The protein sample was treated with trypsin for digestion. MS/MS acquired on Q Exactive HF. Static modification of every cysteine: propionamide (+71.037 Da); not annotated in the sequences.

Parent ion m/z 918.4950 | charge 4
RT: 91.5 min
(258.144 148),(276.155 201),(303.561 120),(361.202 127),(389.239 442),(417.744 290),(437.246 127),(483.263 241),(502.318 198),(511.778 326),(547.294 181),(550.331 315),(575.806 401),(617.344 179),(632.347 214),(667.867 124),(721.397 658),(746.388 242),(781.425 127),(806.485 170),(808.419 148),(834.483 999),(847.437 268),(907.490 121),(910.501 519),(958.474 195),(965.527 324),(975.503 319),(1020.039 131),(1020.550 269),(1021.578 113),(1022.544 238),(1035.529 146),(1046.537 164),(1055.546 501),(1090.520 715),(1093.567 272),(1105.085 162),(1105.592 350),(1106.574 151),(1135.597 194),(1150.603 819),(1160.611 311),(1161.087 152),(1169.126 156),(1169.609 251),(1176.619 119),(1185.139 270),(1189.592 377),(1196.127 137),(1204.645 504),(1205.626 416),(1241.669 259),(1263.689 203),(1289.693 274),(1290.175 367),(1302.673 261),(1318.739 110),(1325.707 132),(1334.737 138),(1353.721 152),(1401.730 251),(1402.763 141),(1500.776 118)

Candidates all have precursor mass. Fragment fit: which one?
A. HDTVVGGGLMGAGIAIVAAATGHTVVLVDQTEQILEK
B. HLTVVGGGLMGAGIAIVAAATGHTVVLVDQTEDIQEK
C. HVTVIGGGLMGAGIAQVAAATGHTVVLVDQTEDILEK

Which one? C, HVTVIGGGLMGAGIAQVAAATGHTVVLVDQTEDILEK. b and y ions matched in the spectrum: 3 for A, 22 for B and 41 for C.

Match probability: 99%
Annotated peaks:
258.144 → y_2-H2O
276.155 → y_2
361.202 → b_8^2
389.239 → y_3
417.744 → b_9^2
437.246 → b_4
483.263 → b_10^2
502.318 → y_4
511.778 → b_11^2
547.294 → b_12^2
550.331 → b_5
575.806 → b_13^2
617.344 → y_5
632.347 → b_14^2
667.867 → b_15^2
721.397 → b_8
746.388 → y_6
781.425 → b_17^2
806.485 → a_9
834.483 → b_9
847.437 → y_7
958.474 → y_8-NH3
965.527 → b_10
975.503 → y_8
1020.039 → y_19^2
1022.544 → b_11
1035.529 → b_23^2
1046.537 → y_20-H2O^2
1055.546 → y_20^2
1090.520 → y_9
1093.567 → b_12
1105.085 → y_21^2
1105.592 → y_21^2 iso1
1135.597 → b_25^2
1150.603 → b_13
1160.611 → y_22-NH3^2
1169.126 → y_22^2
1176.619 → b_26-NH3^2
1185.139 → b_26^2
1189.592 → y_10
1196.127 → y_23-NH3^2
1204.645 → y_23^2
1241.669 → b_27^2
1263.689 → b_14
1289.693 → y_25^2
1302.673 → y_11
1334.737 → b_15
1353.721 → y_27^2
1401.730 → y_12